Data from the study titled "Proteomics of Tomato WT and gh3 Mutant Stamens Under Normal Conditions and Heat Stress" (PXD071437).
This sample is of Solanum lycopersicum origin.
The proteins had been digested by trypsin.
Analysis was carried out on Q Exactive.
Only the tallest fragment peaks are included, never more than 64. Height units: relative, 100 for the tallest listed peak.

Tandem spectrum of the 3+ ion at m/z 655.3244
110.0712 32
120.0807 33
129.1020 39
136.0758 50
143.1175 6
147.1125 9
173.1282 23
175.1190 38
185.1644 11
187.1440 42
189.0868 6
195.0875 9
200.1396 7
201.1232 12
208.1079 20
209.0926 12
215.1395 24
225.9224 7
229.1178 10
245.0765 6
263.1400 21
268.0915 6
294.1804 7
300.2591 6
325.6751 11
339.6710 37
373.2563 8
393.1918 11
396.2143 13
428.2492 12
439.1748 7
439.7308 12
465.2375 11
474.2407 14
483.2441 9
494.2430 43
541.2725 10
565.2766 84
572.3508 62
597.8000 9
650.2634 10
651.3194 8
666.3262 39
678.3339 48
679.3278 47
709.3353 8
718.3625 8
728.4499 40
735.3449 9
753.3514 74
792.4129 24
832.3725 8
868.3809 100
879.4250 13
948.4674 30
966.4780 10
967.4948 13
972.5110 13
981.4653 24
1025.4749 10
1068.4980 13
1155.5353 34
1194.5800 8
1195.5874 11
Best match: QPLYGHLSSIDSTATSMR
Assignment confidence: 99%
Precursor mass error: +2.3 ppm
Intensity explained: 64%
Backbone bonds with an ion: 10 of 17
Taxon: Solanum lycopersicum
Interpreted peaks: H immonium at 110.0712; Y immonium at 136.0758; internal-LS-CO at 173.1282; y1 at 175.1190; internal-ST at 189.0868; internal-GH at 195.0875; internal-LS at 201.1232; b2-H2O at 208.1079; b2-NH3 at 209.0926; internal-ID at 229.1178; b6-H2O++ at 339.6710; y3 at 393.1918; b7-H2O++ at 396.2143; b8-H2O++ at 439.7308; b9-H2O++ at 483.2441; y4 at 494.2430; b5-H2O at 541.2725; y5 at 565.2766; b11-NH3++ at 597.8000; y6 at 666.3262; b6-H2O at 678.3339; b6-NH3 at 679.3278; y7-H2O at 735.3449; y7 at 753.3514; b7-NH3 at 792.4129; y8 at 868.3809; b8-NH3 at 879.4250; b9-NH3 at 966.4780; y9 at 981.4653; y10 at 1068.4980; y11 at 1155.5353; b11-NH3 at 1194.5800; b11-NH3 13C at 1195.5874